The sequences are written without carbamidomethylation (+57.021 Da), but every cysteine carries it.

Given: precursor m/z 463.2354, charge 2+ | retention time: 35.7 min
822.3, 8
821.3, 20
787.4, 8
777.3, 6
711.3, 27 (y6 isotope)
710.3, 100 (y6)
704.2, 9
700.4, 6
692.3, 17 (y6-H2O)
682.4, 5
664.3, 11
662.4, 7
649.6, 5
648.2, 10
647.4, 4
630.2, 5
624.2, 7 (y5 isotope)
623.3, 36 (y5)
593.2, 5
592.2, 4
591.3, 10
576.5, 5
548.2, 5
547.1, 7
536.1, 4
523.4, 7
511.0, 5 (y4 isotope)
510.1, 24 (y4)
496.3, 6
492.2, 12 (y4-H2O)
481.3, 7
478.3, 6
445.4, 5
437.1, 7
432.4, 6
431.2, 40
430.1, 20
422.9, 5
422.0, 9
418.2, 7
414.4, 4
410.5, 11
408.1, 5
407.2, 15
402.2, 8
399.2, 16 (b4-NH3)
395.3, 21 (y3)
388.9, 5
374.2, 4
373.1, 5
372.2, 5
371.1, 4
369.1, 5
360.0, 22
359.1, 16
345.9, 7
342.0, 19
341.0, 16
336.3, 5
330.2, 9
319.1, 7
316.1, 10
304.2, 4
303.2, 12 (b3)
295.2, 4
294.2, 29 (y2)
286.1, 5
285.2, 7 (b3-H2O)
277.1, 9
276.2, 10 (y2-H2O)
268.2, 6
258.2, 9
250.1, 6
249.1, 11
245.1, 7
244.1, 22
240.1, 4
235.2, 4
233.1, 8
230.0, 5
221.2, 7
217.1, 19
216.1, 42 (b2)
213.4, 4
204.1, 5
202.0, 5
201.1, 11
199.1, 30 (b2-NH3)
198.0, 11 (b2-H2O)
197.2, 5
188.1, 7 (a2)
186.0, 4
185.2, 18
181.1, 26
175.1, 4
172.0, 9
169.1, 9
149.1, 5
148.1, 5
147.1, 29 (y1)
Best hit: SQSIDTFK
Estimated confidence: very strong, 99%
Mods: none; Molecular formula: C40H64N10O15; Error: +1.1 ppm; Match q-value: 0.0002; Organism: Filifactor alocis

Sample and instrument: Biological source: Filifactor alocis. The study compares the whole proteomes of a Filifactor alocis reference strain and nine clinical oral isolates by label-free quantification, in triplicate cultures per strain. Strains carrying the RTX toxin gene ftxA are compared with strains lacking it. Plate-grown cells (FAA, anaerobic, 3 days) suspended in PBS, digested with PreOmics iST kit; nano-LC C18 (EASY-Spray) 110 min gradient, Orbitrap Fusion DDA, HCD ion trap MS/MS; pooled reference sample for Progenesis label-free quantification. Conditions of this sample: material: cells; medium: fastidious anaerobe agar; time: 3 days; extract: tryptic digest (PreOmics iST). Enzymatic digestion was performed using trypsin. The peptide ions were fragmented by HCD; the mass spectrometer was Orbitrap Fusion. Fragment m/z values are accurate only to about 0.5.